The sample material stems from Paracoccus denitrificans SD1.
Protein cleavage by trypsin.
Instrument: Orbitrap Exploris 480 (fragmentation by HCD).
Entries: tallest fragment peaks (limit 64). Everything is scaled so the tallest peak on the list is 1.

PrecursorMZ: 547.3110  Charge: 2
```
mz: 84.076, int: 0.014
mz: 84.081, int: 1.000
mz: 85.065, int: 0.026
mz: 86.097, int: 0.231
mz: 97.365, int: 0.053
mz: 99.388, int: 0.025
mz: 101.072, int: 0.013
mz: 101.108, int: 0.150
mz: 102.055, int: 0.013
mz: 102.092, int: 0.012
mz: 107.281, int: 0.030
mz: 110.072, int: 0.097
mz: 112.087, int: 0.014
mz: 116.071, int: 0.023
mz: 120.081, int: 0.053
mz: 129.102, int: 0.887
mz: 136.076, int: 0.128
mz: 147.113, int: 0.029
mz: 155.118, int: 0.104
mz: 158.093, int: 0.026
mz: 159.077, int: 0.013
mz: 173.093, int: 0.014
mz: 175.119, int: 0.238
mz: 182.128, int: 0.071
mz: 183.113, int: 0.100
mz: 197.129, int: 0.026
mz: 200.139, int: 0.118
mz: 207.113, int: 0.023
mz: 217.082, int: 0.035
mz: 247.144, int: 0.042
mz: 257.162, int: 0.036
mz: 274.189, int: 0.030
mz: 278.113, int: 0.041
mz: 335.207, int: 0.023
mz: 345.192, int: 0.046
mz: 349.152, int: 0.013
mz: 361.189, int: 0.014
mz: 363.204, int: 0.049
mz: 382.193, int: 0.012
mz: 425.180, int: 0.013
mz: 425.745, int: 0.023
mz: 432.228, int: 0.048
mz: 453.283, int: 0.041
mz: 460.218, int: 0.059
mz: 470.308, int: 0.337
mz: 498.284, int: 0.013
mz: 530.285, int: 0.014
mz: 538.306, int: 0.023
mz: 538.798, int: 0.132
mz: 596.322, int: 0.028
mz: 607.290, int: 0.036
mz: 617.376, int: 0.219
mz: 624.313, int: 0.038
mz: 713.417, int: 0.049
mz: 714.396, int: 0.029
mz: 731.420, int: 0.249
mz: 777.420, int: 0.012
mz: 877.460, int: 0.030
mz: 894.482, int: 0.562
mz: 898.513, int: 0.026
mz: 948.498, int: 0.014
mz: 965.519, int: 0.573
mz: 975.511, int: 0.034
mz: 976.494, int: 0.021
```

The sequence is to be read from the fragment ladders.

The 2+ precursor ion, m/z 547.3110, has neutral mass 1092.607 Da.

Series: y; read from: C-terminus; start: water plus a proton (19.018):
y1 175.119: +156.101 = R
y2 274.189: +99.070 = V
y4 470.308: +196.119 = possibly P + V (order not shown)
y5 617.376: +147.068 = F
y6 731.420: +114.044 = N
y7 894.482: +163.062 = Y
y8 965.519: +71.037 = A
Last y -> MH+ (whole peptide): 128.10 = K

b fragments, read from the N-terminus, starting with one proton (1.007):
b2 200.139: +199.132 = possibly A + K (order not shown)
b3 363.204: +163.065 = Y
b5 624.313: +261.109 = possibly F + N (order not shown)

So far the sequence reads KAYNF[196.119 Da]VR, with masses in place of the unread parts.

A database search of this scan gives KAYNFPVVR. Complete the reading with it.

Gap 196.119 -> PV (196.121)
The peptide's calculated mass is 1092.608 Da.

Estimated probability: 0.99
Marked peaks:
84.08,K-NH3 immonium
101.11,a1
112.09,R-NH3 immonium
120.08,F immonium
136.08,Y immonium
158.09,y1-NH3
175.12,y1
182.13,b2-H2O
183.11,b2-NH3
197.13,int. PV
200.14,b2
257.16,y2-NH3
274.19,y2
278.11,int. YN
335.21,a3
345.19,b3-H2O
349.15,int. AYN
361.19,b6^2
363.20,b3
425.18,int. YNF
453.28,y4-NH3
460.22,b4-NH3
470.31,y4
538.31,precursor-H2O^2
538.80,precursor-NH3^2
596.32,a5
607.29,b5-NH3
617.38,y5
624.31,b5
714.40,y6-NH3
731.42,y6
877.46,y7-NH3
894.48,y7
948.50,y8-NH3
965.52,y8